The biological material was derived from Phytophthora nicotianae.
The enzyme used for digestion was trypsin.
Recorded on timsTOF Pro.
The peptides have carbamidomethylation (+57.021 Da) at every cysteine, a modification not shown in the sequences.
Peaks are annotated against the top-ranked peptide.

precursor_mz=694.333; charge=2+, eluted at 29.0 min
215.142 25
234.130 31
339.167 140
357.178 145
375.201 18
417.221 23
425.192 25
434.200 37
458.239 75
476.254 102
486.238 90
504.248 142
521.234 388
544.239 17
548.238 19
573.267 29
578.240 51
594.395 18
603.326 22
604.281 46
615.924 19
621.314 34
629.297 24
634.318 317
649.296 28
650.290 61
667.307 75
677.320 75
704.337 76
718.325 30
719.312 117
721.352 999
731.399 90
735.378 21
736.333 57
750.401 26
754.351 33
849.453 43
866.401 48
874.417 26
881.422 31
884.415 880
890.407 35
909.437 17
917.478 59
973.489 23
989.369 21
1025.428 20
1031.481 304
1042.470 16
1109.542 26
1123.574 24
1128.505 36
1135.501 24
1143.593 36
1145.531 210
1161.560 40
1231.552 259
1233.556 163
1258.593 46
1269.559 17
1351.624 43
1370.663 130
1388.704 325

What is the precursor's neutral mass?
Take the m/z, subtract 1.00728, multiply what remains by 2, and you get 1386.651 Da.

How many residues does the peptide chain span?
12 residues.

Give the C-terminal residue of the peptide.
R (arginine).

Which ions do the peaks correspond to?
| m/z | ion |
|---|---|
| 434.20 | y4 |
| 521.23 | y5 |
| 634.32 | y6 |
| 721.35 | y7 |
| 884.42 | y8 |
| 1031.48 | y9 |
| 1145.53 | y10 |
| 573.27 | y10(2+) |
| 357.18 | b3 |
| 504.25 | b4 |
| 667.31 | b5 |
| 754.35 | b6 |
| 866.40 | y8-H2O |
| 1128.51 | y10-NH3 |
| 339.17 | b3-H2O |
| 486.24 | b4-H2O |
| 649.30 | b5-H2O |
| 650.29 | b5-NH3 |
| 736.33 | b6-H2O |
| 215.14 | a2 |
| 476.25 | a4 |
| 375.20 | internal-LNF |

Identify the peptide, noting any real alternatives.
ELNFYSISSDGR, 0.99

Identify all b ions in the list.
b3, b4, b5 and b6.

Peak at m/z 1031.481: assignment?
The ion at m/z 1031.481 is y9, corresponding to the last 9 residues (FYSISSDGR), charge 1+.

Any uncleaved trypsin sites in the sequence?
It has none.

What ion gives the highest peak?
What appears at m/z 721.352 is y7, namely the last 7 residues (SISSDGR), charge 1+.